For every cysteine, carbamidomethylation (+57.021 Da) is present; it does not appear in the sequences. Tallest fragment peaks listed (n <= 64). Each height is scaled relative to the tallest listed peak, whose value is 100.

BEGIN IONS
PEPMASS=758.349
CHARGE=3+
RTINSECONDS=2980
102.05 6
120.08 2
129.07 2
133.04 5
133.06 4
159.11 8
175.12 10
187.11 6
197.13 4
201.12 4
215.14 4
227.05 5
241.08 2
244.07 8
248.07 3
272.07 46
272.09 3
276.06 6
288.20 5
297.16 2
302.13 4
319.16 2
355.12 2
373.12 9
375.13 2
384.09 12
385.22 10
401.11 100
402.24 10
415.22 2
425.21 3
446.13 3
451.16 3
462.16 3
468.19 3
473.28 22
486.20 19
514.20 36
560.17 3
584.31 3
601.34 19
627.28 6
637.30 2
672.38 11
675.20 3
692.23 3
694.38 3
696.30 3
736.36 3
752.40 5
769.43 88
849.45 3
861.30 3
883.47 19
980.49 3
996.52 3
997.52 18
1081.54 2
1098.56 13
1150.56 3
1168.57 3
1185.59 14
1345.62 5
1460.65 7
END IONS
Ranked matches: {"CQ[-17.0265]EILSVDCSTNNPAQANLR": "likely"}
Measured neutral mass: 2272.025 Da
What each peak is:
- Imm-E, 102.05
- a1, 133.04
- SV-CO internal, 159.11
- y1, 175.12
- SV internal, 187.11
- LS internal, 201.12
- Q[-17.0265]E internal, 241.08
- a2, 244.07
- CS internal, 248.07
- b2, 272.07
- DC internal, 276.06
- y2, 288.20
- PAQ internal, 297.16
- SVD internal, 302.13
- a3, 373.12
- VDC internal, 375.13
- b3-NH3, 384.09
- y7 2+, 385.22
- b3, 401.11
- y3, 402.24
- LSVD internal, 415.22
- SVDC internal, 462.16
- y4, 473.28
- a4, 486.20
- b4, 514.20
- y5-NH3, 584.31
- y5, 601.34
- b5, 627.28
- y6, 672.38
- b6-H2O, 696.30
- y7-NH3, 752.40
- y7, 769.43
- y8, 883.47
- y9-NH3, 980.49
- y9, 997.52
- y10-NH3, 1081.54
- y10, 1098.56
- y11-NH3, 1168.57
- y11, 1185.59
- y12, 1345.62
- y13, 1460.65

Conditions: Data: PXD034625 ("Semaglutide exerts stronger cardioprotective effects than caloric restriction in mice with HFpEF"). The analysed material came from Mus musculus. Aged female mice were fed a high-fat diet with angiotensin II infusion to model HFpEF, then treated with semaglutide, vehicle or pair feeding, and compared with chow controls. Left ventricle and plasma proteomes were measured. Cleaved with trypsin. Spectra were acquired by HCD fragmentation.